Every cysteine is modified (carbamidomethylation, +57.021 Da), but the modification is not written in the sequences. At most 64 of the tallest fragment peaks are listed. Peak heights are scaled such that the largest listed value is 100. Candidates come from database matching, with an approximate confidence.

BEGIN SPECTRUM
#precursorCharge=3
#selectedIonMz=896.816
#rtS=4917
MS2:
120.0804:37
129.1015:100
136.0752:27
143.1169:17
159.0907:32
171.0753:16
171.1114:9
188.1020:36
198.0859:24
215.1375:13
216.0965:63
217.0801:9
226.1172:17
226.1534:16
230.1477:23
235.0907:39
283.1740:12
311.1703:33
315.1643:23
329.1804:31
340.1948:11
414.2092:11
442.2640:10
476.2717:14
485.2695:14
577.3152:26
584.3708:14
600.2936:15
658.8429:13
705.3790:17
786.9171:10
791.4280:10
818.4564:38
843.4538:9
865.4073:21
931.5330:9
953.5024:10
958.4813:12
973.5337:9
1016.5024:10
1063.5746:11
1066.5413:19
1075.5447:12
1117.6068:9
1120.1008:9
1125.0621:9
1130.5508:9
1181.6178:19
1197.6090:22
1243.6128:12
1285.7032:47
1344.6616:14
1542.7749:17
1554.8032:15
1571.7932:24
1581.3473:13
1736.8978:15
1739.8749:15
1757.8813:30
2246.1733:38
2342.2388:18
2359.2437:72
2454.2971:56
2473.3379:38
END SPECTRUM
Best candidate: NTILDNLAARDFINWLIQTKITD (99%)
Modified residues: none
Formula: C121H194N32O37
Calculated mass: 2687.4283 Da
Matched intensity: 50%
Protein match: Pro-glucagon (GCG, P01275)
Organism: Homo sapiens
Measured neutral mass: 2687.426 Da
Order not shown by the fragments: N1-T2, D5-D11, I13-N14, K20-I21, T22-D23
Ion assignments: 120.0804 immonium F, 159.0907 immonium W, 188.1020 a2, 198.0859 b2-H2O, 215.1375 TI internal, 216.0965 b2, 217.0801 y2-H2O, 230.1477 TK internal, 235.0907 y2, 311.1703 b3-H2O, 329.1804 b3, 414.2092 INW internal, 442.2640 b4, 476.2717 y4, 577.3152 y5, 705.3790 y6, 818.4564 y7, 931.5330 y8, 1117.6068 y9, 1197.6090 b11, 1344.6616 b12, 1554.8032 b14-NH3, 1571.7932 b14, 1739.8749 b15-H2O, 1757.8813 b15, 2342.2388 y20-H2O, 2454.2971 b21, 2473.3379 y21

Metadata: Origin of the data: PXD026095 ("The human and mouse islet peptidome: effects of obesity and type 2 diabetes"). The study covers Homo sapiens and Mus musculus. The analysis was done without digesting the sample with a protease. The mass spectrometer was Q Exactive.